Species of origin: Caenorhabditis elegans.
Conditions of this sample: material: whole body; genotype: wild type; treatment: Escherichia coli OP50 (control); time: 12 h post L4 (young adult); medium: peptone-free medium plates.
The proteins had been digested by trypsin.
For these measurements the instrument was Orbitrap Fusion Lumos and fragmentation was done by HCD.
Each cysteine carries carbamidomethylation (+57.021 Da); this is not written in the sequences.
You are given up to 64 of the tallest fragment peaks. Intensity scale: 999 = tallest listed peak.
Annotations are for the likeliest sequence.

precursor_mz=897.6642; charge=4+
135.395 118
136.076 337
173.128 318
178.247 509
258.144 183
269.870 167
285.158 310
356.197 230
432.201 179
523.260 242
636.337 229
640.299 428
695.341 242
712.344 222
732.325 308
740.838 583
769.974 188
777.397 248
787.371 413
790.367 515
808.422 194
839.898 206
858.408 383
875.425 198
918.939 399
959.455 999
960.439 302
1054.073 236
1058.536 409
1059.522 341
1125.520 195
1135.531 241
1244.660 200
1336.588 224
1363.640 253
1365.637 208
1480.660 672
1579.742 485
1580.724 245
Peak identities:
- 640.299: y5
- 787.371: y6
- 858.408: y7
- 959.455: y8
- 1058.536: y9
- 1336.588: y11
- 1480.660: y13
- 740.838: y13++
- 1579.742: y14
- 790.367: y14++
- 839.898: y15++
- 875.425: y16++
- 918.939: y17++
- 285.158: b3
- 356.197: b4
- 732.325: y13-NH3++
- 1125.520: y21-H2O++
- 695.341: b8-NH3
- 808.422: b9-NH3
- 258.144: int. VSA
- 136.076: imm Y
Candidate: GNIAGAEVLCDGYCATVSAVVGSDYVTAFHCAPR
Match probability: 0.90
Mods: only the fixed ones
Elemental formula: C153H235N43O51S3
Monoisotopic mass: 3586.6279 Da
Bond coverage: 13 of 33
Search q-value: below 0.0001
Observed mass: 3586.628 Da
Order not shown by the fragments: G1-I3, G5-V17, G22-S23, D24-Y25, H30-R34